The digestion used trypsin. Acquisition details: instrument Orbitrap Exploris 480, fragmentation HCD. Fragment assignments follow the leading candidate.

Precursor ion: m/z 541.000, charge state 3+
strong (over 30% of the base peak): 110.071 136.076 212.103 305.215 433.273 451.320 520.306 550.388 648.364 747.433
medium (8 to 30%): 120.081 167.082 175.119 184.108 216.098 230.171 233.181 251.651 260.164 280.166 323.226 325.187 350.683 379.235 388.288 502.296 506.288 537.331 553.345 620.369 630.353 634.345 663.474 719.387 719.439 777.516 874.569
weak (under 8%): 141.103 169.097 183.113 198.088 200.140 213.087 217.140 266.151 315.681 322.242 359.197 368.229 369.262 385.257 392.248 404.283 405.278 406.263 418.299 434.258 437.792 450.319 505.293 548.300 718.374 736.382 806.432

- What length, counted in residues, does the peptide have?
  9 residues long.

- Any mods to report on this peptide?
  Yes. Mods: a TMTpro tag on the N-terminus and a TMTpro tag on K9.

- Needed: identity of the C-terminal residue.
  Lysine, i.e. K.

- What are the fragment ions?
  451.320 -> y1 | 550.388 -> y2 | 663.474 -> y3 | 777.516 -> y4 | 874.569 -> y5 | 437.792 -> y5++ | 433.273 -> b1 | 520.306 -> b2 | 648.364 -> b3 | 747.433 -> b4 | 502.296 -> b2-H2O | 630.353 -> b3-H2O | 405.278 -> a1 | 620.369 -> a3 | 719.439 -> a4 | 184.108 -> PN-CO internal | 198.088 -> SQ-H2O internal | 212.103 -> PN internal | 216.098 -> SQ internal | 325.187 -> QVP internal | 305.215 -> whole tag

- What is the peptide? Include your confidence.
  [+304.2071]-QSQVPNIVK[+304.2071] [high, 99%]

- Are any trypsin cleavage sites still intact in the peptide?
  None were missed.